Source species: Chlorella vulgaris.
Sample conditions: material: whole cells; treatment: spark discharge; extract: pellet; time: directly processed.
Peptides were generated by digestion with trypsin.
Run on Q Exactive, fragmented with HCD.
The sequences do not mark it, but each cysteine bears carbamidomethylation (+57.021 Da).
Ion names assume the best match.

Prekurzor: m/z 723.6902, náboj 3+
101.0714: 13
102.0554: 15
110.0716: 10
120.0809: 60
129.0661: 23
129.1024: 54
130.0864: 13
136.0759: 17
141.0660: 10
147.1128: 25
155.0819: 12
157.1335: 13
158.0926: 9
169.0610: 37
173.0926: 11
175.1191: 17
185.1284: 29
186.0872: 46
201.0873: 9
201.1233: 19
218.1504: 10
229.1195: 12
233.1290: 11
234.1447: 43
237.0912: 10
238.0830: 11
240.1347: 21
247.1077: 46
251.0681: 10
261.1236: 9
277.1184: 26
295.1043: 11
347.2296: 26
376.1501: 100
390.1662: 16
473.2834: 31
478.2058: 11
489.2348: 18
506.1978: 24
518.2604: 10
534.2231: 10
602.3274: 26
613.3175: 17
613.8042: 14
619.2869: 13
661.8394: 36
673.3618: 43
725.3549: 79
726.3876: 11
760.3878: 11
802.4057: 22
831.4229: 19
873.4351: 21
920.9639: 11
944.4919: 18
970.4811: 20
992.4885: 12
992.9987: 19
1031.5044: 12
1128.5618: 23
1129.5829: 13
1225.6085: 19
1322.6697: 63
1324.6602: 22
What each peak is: [(101.0714, "immonium Q"), (102.0554, "immonium E"), (136.0759, "immonium Y"), (158.0926, "a2"), (169.0610, "b2-NH3"), (175.1191, "y1"), (186.0872, "b2"), (390.1662, "int(PYE)"), (473.2834, "y4"), (518.2604, "int(PYEK)"), (602.3274, "y5"), (613.3175, "y12++"), (661.8394, "y13++"), (673.3618, "y6"), (802.4057, "y7"), (873.4351, "y8"), (944.4919, "y9"), (992.4885, "y19++"), (992.9987, "y19++ isotope"), (1031.5044, "y10"), (1128.5618, "y11"), (1322.6697, "y13")]
Top candidate: GQSGPYEKPPPSAAEAEGLQR
Posterior probability: 0.99
Elemental formula: C93H145N27O33 | Theoretical neutral mass: 2168.0498 Da | Error: -0.5 ppm | Backbone bonds with an ion: 12 of 20 | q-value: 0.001 | Source protein: Uncharacterized protein (D9Q98_003956, A0A9D4YXY1) | Precursor neutral mass: 2168.049 Da | Peptide ends: one end was not made by the enzyme